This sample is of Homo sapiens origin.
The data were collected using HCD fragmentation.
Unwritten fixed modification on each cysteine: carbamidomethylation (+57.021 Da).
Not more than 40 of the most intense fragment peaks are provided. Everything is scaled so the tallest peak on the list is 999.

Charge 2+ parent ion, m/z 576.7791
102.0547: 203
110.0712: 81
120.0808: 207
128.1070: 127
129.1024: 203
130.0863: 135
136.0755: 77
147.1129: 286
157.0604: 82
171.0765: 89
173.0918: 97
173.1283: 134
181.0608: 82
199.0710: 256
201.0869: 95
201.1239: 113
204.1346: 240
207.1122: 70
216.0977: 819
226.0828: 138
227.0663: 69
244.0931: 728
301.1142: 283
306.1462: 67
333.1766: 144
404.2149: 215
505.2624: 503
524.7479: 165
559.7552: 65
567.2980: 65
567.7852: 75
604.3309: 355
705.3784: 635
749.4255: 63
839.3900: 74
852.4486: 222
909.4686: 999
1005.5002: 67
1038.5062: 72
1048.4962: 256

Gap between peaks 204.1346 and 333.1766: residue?
Taking the difference yields 129.0420, in agreement with glutamate (E), residue mass 129.0426.

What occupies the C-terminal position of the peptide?
K, that is, lysine.

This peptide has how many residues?
11 residues.

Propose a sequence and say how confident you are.
NEGFTVTAEGK
Match confidence: 0.99

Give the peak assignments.
147.1129	y1
204.1346	y2
333.1766	y3
404.2149	y4
505.2624	y5
604.3309	y6
705.3784	y7
852.4486	y8
909.4686	y9
1038.5062	y10
244.0931	b2
301.1142	b3
129.1024	y1-18
130.0863	y1-17
226.0828	b2-18
227.0663	b2-17
216.0977	a2
173.0918	int TA
173.1283	int TV-28
201.0869	int AE
201.1239	int TV
306.1462	int GFT
102.0547	immonium E
120.0808	immonium F